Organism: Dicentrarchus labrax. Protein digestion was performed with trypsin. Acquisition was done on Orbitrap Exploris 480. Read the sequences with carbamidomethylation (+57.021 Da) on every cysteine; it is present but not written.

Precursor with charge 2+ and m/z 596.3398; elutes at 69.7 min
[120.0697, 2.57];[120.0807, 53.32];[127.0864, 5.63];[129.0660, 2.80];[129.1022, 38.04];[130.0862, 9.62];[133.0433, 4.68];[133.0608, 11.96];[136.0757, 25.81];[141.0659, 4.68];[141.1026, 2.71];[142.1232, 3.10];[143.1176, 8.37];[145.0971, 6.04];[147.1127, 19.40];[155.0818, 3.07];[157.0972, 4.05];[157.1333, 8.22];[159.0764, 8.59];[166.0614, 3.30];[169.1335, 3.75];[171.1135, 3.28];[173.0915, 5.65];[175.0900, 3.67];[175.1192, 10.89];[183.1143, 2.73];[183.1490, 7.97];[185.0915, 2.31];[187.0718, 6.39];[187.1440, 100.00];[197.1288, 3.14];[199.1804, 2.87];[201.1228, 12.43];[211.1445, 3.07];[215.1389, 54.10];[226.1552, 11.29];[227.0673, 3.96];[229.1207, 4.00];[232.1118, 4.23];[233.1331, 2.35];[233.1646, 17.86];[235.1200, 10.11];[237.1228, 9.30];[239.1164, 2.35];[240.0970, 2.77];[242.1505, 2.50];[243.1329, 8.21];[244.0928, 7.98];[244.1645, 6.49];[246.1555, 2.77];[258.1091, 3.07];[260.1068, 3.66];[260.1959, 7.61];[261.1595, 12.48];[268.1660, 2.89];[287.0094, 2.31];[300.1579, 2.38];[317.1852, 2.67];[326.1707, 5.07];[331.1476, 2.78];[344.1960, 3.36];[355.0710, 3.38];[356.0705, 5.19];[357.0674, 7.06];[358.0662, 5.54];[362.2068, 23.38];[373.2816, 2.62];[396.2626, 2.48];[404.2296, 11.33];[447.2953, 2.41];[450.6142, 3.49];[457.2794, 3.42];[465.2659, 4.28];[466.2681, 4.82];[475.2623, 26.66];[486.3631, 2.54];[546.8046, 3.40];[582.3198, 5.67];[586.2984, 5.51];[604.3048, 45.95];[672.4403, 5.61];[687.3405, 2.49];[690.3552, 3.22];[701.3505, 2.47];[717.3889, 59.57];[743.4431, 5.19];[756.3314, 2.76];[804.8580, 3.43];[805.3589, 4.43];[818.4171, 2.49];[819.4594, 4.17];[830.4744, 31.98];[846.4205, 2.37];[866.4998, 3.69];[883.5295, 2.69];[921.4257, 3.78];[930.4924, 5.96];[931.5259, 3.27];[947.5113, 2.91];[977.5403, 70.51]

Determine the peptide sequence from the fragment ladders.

The precursor's neutral mass is 1190.665 Da, given m/z 596.3398 and charge 2+.

y series, C-terminal residue first, counted from water plus a proton (19.018):
y1 175.1192: +156.1014 = R
y2 246.1555: +71.0363 = A
y4 404.2296: +158.0741 = a gap that may be A + S, or G + T (this step gives no order)
y5 475.2623: +71.0327 = A
y6 604.3048: +129.0425 = E
y7 717.3889: +113.0841 = L/I
y8 830.4744: +113.0855 = L/I
y9 977.5403: +147.0659 = F
From the last y ion to the intact peptide (MH+): 214.13 = a gap that may be L/I + T (this step gives no order)

b series, read from the N-terminus, beginning at a proton (1.007):
b2 215.1389: +214.1316 = a gap that may be L/I + T (this step gives no order)
b3 362.2068: +147.0679 = F

Together the steps give {214.1316}FLLEA{158.0741}AR, with each open stretch written as its mass. Leu and Ile weigh the same, so both are written L.

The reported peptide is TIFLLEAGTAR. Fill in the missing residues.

Gap 214.1316 -> TI (214.132)
Gap 158.0741 -> GT (158.069)
Its calculated mass is 1190.666 Da, and the precursor gives 1190.665.

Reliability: very strong
Labelled peaks: 187.14 -> a2, 977.54 -> y9, 717.39 -> y7, 215.14 -> b2, 120.08 -> immonium F, 604.30 -> y6, 830.47 -> y8, 475.26 -> y5, 362.21 -> b3, 233.16 -> int. IF-28, 261.16 -> int. IF, 404.23 -> y4, 175.12 -> y1, 159.08 -> int. GT, 243.13 -> int. LE, 145.10 -> int. TA-28, 173.09 -> int. TA, 586.30 -> y6-18, 141.07 -> int. GT-18, 457.28 -> b4-18, 344.20 -> b3-18, 197.13 -> b2-18, 155.08 -> int. TA-18, 258.11 -> int. EAG, 129.07 -> int. AG, 246.16 -> y2, 240.10 -> int. EAG-18